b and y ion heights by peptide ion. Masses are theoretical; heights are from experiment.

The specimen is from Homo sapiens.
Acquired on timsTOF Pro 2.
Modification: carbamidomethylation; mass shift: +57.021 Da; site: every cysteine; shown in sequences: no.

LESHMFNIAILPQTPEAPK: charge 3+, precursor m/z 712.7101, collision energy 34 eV
(315.203 m/z, 15)[y3] (430.192 m/z, 17)[b7 2+]
(434.232 m/z, 41)[y8 2+] (467.225 m/z, 18)[b4]
(486.734 m/z, 31)[b8 2+] (490.774 m/z, 48)[y9 2+]
(522.253 m/z, 23)[b9 2+] (541.298 m/z, 21)[y5]
(578.795 m/z, 13)[b10 2+] (582.835 m/z, 4)[y11 2+]
(598.265 m/z, 15)[b5] (635.337 m/z, 18)[b11 2+]
(642.346 m/z, 18)[y6] (745.334 m/z, 12)[b6]
(770.404 m/z, 14)[y7] (859.377 m/z, 14)[b7]
(867.457 m/z, 100)[y8] (972.461 m/z, 10)[b8]
(980.541 m/z, 16)[y9] (1043.498 m/z, 28)[b9]
(1093.625 m/z, 14)[y10] (1156.582 m/z, 11)[b10]
(1164.662 m/z, 7)[y11] (1269.666 m/z, 10)[b11]

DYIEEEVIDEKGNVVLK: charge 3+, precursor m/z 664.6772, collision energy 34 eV
(260.197 m/z, 32)[y2] (279.098 m/z, 37)[b2]
(359.265 m/z, 19)[y3] (392.182 m/z, 42)[b3]
(458.334 m/z, 21)[y4] (501.285 m/z, 33)[y9 2+]
(521.224 m/z, 18)[b4] (557.827 m/z, 37)[y10 2+]
(572.377 m/z, 12)[y5] (607.361 m/z, 27)[y11 2+]
(629.398 m/z, 7)[y6] (671.882 m/z, 44)[y12 2+]
(736.404 m/z, 100)[y13 2+] (757.493 m/z, 13)[y7]
(800.925 m/z, 80)[y14 2+] (857.467 m/z, 59)[y15 2+]
(878.378 m/z, 21)[b7] (886.536 m/z, 29)[y8]
(1001.563 m/z, 40)[y9] (1114.647 m/z, 45)[y10]
(1213.715 m/z, 15)[y11] (1342.758 m/z, 21)[y12]

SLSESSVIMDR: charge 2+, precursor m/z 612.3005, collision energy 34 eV
(288.155 m/z, 57)[b3] (417.198 m/z, 100)[b4]
(421.186 m/z, 65)[y3] (534.270 m/z, 53)[y4]
(633.339 m/z, 36)[y5] (720.371 m/z, 37)[y6]
(807.403 m/z, 88)[y7] (936.445 m/z, 57)[y8]
(1023.478 m/z, 43)[y9]

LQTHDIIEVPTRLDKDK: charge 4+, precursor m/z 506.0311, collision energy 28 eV
(475.751 m/z, 53)[b8 2+] (486.777 m/z, 81)[y8 2+]
(536.311 m/z, 76)[y9 2+] (595.283 m/z, 100)[b5]
(600.833 m/z, 44)[y10 2+] (618.346 m/z, 38)[y5]
(657.375 m/z, 27)[y11 2+] (708.367 m/z, 57)[b6]
(713.917 m/z, 47)[y12 2+] (771.430 m/z, 37)[y13 2+]
(816.441 m/z, 49)[b14 2+] (875.495 m/z, 27)[y7]
(950.494 m/z, 11)[b8] (972.547 m/z, 24)[y8]
(1200.658 m/z, 19)[y10]

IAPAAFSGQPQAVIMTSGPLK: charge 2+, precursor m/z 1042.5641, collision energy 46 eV
(282.181 m/z, 94)[b3] (357.250 m/z, 61)[y3]
(414.271 m/z, 65)[y4] (501.303 m/z, 48)[y5]
(571.324 m/z, 87)[b6] (602.351 m/z, 59)[y6]
(658.356 m/z, 67)[b7] (715.377 m/z, 55)[b8]
(733.391 m/z, 34)[y7] (843.436 m/z, 100)[b9]
(846.475 m/z, 35)[y8] (1016.581 m/z, 40)[y10]
(1238.653 m/z, 81)[b13] (1241.692 m/z, 69)[y12]

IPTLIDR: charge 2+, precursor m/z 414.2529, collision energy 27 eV
(290.146 m/z, 25)[y2] (403.230 m/z, 24)[y3]
(516.314 m/z, 36)[y4] (617.362 m/z, 67)[y5]
(714.414 m/z, 100)[y6]

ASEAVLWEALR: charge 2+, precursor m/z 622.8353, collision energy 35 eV
(288.119 m/z, 41)[b3] (359.156 m/z, 68)[b4]
(359.240 m/z, 26)[y3] (458.225 m/z, 52)[b5]
(488.283 m/z, 34)[y4] (674.362 m/z, 100)[y5]
(787.446 m/z, 76)[y6] (886.515 m/z, 32)[y7]
(957.552 m/z, 35)[y8] (1086.594 m/z, 52)[y9]

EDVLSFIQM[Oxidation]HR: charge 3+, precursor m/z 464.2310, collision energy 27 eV
(294.140 m/z, 81)[y4 2+] (312.178 m/z, 47)[y2]
(344.145 m/z, 89)[b3] (424.216 m/z, 86)[y6 2+]
(459.213 m/z, 40)[y3] (467.732 m/z, 67)[y7 2+]
(524.274 m/z, 100)[y8 2+] (544.261 m/z, 38)[b5]
(573.808 m/z, 87)[y9 2+] (587.272 m/z, 73)[y4]
(631.322 m/z, 19)[y10 2+] (700.356 m/z, 64)[y5]
(847.424 m/z, 19)[y6]

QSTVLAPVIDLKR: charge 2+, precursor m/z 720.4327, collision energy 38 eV
(317.146 m/z, 29)[b3] (416.214 m/z, 37)[b4]
(416.298 m/z, 25)[y3] (529.298 m/z, 28)[b5]
(531.325 m/z, 37)[y4] (600.335 m/z, 36)[b6]
(644.409 m/z, 26)[y5] (743.477 m/z, 23)[y6]
(840.530 m/z, 100)[y7] (911.567 m/z, 41)[y8]
(1024.651 m/z, 39)[y9] (1123.720 m/z, 19)[y10]
(1224.767 m/z, 23)[y11] (1311.799 m/z, 16)[y12]

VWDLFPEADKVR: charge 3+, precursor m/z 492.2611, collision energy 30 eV
(286.155 m/z, 24)[b2] (402.282 m/z, 56)[y3]
(407.725 m/z, 27)[y7 2+] (481.259 m/z, 27)[y8 2+]
(517.309 m/z, 33)[y4] (588.346 m/z, 13)[y5]
(595.314 m/z, 22)[y10 2+] (661.334 m/z, 15)[b5]
(688.354 m/z, 33)[y11 2+] (717.389 m/z, 34)[y6]
(814.442 m/z, 100)[y7] (961.510 m/z, 7)[y8]

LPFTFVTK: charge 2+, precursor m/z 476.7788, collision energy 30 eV
(211.144 m/z, 17)[b2] (248.160 m/z, 30)[y2]
(347.229 m/z, 28)[y3] (358.213 m/z, 11)[b3]
(459.260 m/z, 18)[b4] (494.297 m/z, 29)[y4]
(595.345 m/z, 100)[y5] (606.329 m/z, 7)[b5]
(742.413 m/z, 81)[y6] (806.445 m/z, 13)[b7]
(839.466 m/z, 72)[y7]

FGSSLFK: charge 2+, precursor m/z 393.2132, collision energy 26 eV
(292.129 m/z, 14)[b3] (294.181 m/z, 27)[y2]
(379.161 m/z, 14)[b4] (407.265 m/z, 15)[y3]
(492.245 m/z, 32)[b5] (494.297 m/z, 23)[y4]
(581.329 m/z, 37)[y5] (638.351 m/z, 100)[y6]

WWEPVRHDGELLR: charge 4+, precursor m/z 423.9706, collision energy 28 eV
(288.203 m/z, 40)[y2] (401.287 m/z, 100)[y3]
(420.222 m/z, 4)[y7 2+] (498.273 m/z, 29)[y8 2+]
(530.330 m/z, 49)[y4] (547.807 m/z, 37)[y9 2+]
(587.351 m/z, 40)[y5] (596.333 m/z, 89)[y10 2+]
(660.855 m/z, 46)[y11 2+] (702.378 m/z, 47)[y6]
(839.437 m/z, 40)[y7]